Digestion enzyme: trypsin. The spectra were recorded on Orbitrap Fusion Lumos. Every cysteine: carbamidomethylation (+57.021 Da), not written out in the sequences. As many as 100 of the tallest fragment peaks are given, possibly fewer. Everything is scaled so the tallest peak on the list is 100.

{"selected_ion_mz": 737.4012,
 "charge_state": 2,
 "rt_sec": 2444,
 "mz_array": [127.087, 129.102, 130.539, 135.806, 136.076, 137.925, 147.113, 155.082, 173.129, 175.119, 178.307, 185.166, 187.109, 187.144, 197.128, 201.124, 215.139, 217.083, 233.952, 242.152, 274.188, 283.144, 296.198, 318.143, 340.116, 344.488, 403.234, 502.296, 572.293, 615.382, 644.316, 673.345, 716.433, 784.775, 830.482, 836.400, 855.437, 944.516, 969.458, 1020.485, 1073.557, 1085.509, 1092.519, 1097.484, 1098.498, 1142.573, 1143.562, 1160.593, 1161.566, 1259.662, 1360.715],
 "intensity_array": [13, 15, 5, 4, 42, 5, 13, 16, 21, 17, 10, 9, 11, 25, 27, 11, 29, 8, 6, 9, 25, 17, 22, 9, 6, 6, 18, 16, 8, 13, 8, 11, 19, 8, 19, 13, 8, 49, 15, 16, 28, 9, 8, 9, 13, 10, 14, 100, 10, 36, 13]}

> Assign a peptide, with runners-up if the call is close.
ITVSENNTLVEVR, 0.99

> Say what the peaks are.
1160.593 y10+ | 944.516 y8+ | 1259.662 y11+ | 215.139 b2+ | 1073.557 y9+ | 197.128 b2-H2O+ | 187.144 a2+ | 274.188 y2+ | 296.198 b3-H2O+ | 173.129 int. TV-CO | 716.433 y6+ | 830.482 y7+ | 403.234 y3+ | 175.119 y1+ | 502.296 y4+ | 1143.562 y10-NH3+ | 1360.715 y12+ | 615.382 y5+ | 187.109 int. VS | 201.124 int. TV | 1142.573 y10-H2O+ | 217.083 int. SE | 572.293 y10-NH3++ | 644.316 b6+